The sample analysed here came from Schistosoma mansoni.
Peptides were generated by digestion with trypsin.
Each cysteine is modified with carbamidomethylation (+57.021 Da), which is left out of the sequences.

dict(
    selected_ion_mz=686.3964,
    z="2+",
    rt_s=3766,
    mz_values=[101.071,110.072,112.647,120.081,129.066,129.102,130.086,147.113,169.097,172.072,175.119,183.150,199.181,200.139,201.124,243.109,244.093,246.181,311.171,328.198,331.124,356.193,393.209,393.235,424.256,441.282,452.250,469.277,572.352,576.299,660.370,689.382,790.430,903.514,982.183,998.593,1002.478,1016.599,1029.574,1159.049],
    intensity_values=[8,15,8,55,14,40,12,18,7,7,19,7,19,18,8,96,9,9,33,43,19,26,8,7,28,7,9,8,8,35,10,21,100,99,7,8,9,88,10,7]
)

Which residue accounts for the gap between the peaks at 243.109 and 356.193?
A difference of 113.084 is observed; it matches leucine or isoleucine (L/I), residue mass 113.084.

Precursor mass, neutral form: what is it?
1370.778 Da, from (m/z − 1.00728) × 2.

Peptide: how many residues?
13 residues.

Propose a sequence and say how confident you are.
- AGNILLTLSNEVK (confident)

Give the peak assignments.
{"147.11": "y1+", "246.18": "y2+", "576.30": "y5+", "689.38": "y6+", "790.43": "y7+", "903.51": "y8+", "1016.60": "y9+", "129.07": "b2+", "243.11": "b3+", "356.19": "b4+", "469.28": "b5+", "129.10": "y1-H2O+", "130.09": "y1-NH3+", "998.59": "y9-H2O+", "452.25": "b5-NH3+", "101.07": "a2+", "328.20": "a4+", "441.28": "a5+", "172.07": "int. GN", "201.12": "int. LS", "244.09": "int. NE", "331.12": "int. SNE"}

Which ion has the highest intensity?
The peak at m/z 790.430 is the ion y7+, which here means the last 7 residues (TLSNEVK), charge 1+.

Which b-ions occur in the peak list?
b2, b3, b4 and b5.

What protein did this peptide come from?
LOK-like protein kinase (A0A5K4FBA9), residues 158 to 170 (other genes whose proteins hold it: 2).

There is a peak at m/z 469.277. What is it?
The signal at m/z 469.277 is annotated b5+: the first 5 residues (AGNIL), charge 1+.